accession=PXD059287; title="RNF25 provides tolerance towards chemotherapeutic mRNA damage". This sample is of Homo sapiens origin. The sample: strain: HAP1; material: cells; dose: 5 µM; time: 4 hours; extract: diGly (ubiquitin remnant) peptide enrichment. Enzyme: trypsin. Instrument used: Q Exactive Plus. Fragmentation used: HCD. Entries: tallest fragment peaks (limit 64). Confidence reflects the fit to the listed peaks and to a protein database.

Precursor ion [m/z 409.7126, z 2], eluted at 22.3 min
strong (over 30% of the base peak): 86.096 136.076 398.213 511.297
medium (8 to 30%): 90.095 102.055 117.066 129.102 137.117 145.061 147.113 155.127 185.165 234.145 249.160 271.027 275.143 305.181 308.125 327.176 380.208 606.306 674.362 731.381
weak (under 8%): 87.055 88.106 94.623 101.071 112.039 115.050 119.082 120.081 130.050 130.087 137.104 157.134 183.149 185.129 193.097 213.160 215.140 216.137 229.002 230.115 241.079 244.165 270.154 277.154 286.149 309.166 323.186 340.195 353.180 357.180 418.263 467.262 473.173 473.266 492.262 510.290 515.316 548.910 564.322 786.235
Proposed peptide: SGYLAGDK[Label:13C(6)15N(2)] [very strong, 99%]
Mods: a heavy SILAC label on K8; Calculated monoisotopic mass: 817.4061 Da; Precursor mass error: +5.5 ppm; Intensity explained: 56%; Bond coverage: 7 of 7; From protein: Moesin (MSN, P26038); Position in protein: 144-151; Measured neutral mass: 817.411 Da; Order not fixed by the main ion series: none
Fragment ions:
- y1, 155.127
- y2, 270.154
- y3, 327.176
- y4, 398.213
- y5, 511.297
- y6, 674.362
- y7, 731.381
- b2, 145.061
- b3, 308.125
- y1-H2O, 137.117
- y3-H2O, 309.166
- a2, 117.066
- internal-LA-CO, 157.134
- internal-LA, 185.129
- internal-YL-CO, 249.160
- internal-YL, 277.154
- internal-LAGD, 357.180
- Imm-L/I, 86.096
- Imm-Y, 136.076